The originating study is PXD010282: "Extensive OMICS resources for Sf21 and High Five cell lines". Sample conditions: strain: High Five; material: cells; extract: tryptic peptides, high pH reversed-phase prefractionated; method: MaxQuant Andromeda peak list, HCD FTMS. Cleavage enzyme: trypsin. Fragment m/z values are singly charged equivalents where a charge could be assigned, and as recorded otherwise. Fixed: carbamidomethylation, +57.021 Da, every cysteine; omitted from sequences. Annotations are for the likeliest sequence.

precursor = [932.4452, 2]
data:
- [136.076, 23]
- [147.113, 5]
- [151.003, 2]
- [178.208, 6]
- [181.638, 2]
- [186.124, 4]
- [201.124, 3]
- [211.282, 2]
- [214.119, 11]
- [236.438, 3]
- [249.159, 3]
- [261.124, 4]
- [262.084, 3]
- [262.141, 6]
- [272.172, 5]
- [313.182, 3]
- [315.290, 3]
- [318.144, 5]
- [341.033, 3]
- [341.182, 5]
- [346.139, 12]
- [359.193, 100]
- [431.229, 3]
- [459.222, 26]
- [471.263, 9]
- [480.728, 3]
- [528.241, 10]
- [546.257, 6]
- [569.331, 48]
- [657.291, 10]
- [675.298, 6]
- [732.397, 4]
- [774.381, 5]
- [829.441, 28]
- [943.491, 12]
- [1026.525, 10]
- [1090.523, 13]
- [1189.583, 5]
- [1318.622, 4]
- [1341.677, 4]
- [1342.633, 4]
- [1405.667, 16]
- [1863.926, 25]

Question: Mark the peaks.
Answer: y3 = 359.193, y5 = 569.331, y7 = 829.441, b4 = 459.222, Imm-Y = 136.076, y12 = 1405.667, y9 = 1090.523, b3 = 346.139, y8 = 943.491, b6-18 = 657.291, y9-64 = 1026.525, b5-18 = 528.241, internal PYPL = 471.263, y2 = 262.141, b5 = 546.257, b6 = 675.298, y1 = 147.113, y10 = 1189.583, y3-18 = 341.182, a3 = 318.144, y12-64 = 1341.677, y6 = 732.397, y11 = 1318.622, internal PY = 261.124, internal M[Oxidation]N = 262.084, a4 = 431.229, internal LS = 201.124

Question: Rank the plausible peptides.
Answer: [Gln->pyro-Glu]-QAYLSEVM[Oxidation]NPYPLPDK
Conf.: 0.99

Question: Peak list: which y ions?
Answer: y1, y2, y3, y5, y6, y7, y8, y9, y10, y11 and y12.

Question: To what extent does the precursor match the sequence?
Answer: We calculate m/z 932.4453, so the error is -0.1 ppm.